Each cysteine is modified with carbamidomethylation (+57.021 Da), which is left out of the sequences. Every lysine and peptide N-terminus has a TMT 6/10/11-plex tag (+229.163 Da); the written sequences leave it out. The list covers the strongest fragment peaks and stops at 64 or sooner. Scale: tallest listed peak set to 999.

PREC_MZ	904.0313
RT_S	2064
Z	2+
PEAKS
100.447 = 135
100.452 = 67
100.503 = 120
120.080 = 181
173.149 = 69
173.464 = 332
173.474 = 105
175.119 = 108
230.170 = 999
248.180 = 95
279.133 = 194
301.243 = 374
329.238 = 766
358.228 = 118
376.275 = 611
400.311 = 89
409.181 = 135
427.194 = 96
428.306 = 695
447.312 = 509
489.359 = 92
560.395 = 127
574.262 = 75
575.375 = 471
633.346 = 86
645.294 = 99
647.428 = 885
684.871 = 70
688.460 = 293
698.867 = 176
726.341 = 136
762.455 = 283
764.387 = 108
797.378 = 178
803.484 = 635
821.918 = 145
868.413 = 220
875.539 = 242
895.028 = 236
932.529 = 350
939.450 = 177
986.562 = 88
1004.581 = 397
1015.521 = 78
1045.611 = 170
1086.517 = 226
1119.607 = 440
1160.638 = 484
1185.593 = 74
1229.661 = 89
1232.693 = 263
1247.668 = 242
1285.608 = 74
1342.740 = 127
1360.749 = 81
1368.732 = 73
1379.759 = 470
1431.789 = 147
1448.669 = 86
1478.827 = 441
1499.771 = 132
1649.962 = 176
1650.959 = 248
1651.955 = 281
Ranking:
1. VVFLDELDSIAK (99%)
Mods: only the fixed ones | Monoisotopic mass: 1806.0544 Da | Precursor error: -3.5 ppm | Bond coverage: 11 of 11 | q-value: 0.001 | Species: Chaetomium thermophilum | Observed mass: 1806.048 Da | Residues whose order the peaks leave open: none
Annotated peaks: 120.080 = Imm-F, 230.170 = whole tag, 301.243 = a1, 329.238 = b1, 376.275 = y1, 400.311 = a2, 428.306 = b2, 447.312 = y2, 560.395 = y3, 575.375 = b3, 647.428 = y4, 688.460 = b4, 762.455 = y5, 803.484 = b5, 875.539 = y6, 895.028 = parent-H2O++, 932.529 = b6, 986.562 = y7-H2O, 1004.581 = y7, 1045.611 = b7, 1119.607 = y8, 1160.638 = b8, 1229.661 = b9-H2O, 1232.693 = y9, 1247.668 = b9, 1342.740 = b10-H2O, 1360.749 = b10, 1379.759 = y10, 1431.789 = b11, 1478.827 = y11

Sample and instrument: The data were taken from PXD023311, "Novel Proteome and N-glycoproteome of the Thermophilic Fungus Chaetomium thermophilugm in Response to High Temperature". Sample organism: Thermochaetoides thermophila. The peptides result from digestion with trypsin. Precursors were fragmented using HCD; instrument: Q Exactive Plus.